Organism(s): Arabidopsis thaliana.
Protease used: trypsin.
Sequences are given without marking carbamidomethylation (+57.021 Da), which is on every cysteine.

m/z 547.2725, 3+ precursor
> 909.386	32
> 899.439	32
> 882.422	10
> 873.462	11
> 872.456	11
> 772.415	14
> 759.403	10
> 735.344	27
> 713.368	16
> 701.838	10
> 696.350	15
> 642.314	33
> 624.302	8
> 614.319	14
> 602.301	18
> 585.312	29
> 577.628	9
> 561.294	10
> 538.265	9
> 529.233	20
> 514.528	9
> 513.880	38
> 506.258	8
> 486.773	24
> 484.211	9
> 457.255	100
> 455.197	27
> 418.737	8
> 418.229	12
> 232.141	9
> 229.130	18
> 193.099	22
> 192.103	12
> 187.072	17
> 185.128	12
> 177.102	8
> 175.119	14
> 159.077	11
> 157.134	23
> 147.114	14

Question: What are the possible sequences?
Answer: VGGGEEIVGEQQPQGR
How sure: 99%

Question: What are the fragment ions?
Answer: 457.26: y4 | 642.31: b7 | 899.44: y8 | 585.31: y5 | 529.23: b6 | 229.13: y4²⁺ | 187.07: internal GE | 713.37: y6 | 696.35: y6-NH3 | 614.32: a7 | 175.12: y1 | 159.08: internal GE-CO | 882.42: y8-NH3 | 232.14: y2 | 624.30: b7-H2O

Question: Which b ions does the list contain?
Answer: b6 and b7.

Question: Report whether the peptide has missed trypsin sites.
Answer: None were missed.

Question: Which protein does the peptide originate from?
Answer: U1 small nuclear ribonucleoprotein 70 kDa (RNU1, Q42404), residues 236 to 251; it is shared, with other genes numbering 1.

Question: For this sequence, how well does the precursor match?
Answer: Compared with the calculated m/z (547.2727), the error amounts to -0.3 ppm.